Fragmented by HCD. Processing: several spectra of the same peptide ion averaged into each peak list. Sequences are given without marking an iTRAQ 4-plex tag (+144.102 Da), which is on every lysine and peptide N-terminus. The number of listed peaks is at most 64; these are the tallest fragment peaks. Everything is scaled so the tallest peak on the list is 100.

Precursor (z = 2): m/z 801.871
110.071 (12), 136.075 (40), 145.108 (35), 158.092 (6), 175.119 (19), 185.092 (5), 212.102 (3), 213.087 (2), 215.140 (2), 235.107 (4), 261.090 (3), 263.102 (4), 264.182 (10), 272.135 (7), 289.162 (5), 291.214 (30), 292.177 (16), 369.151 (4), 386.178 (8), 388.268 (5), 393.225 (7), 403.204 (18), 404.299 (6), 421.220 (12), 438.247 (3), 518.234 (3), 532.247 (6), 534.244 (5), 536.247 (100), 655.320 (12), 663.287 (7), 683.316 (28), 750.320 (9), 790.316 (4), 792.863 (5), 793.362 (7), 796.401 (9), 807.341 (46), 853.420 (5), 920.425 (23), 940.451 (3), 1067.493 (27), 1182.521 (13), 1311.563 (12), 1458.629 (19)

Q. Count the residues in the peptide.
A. Residues: 12.

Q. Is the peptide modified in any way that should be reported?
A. Nope.

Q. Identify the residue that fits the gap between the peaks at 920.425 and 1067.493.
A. Observed difference: 147.068. Matching residue: phenylalanine (F). Residue mass: 147.068.

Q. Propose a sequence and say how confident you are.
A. FEDFLGSMENNR - 99%

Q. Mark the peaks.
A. 145.108 [tag ion] | 158.092 [y1-17] | 175.119 [y1] | 235.107 [int. DF-28] | 261.090 [int. ME] | 263.102 [int. DF] | 264.182 [a1] | 272.135 [y2-17] | 289.162 [y2] | 292.177 [b1] | 386.178 [y3-17] | 393.225 [a2] | 403.204 [y3] | 421.220 [b2] | 518.234 [b3-18] | 532.247 [y4] | 536.247 [b3] | 655.320 [a4] | 663.287 [y5] | 683.316 [b4] | 750.320 [y6] | 790.316 [y7-17] | 792.863 [precursor-18^2+] | 793.362 [precursor-17^2+] | 796.401 [b5] | 807.341 [y7] | 853.420 [b6] | 920.425 [y8] | 940.451 [b7] | 1067.493 [y9] | 1182.521 [y10] | 1311.563 [y11]

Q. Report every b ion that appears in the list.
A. b1, b2, b3, b4, b5, b6 and b7.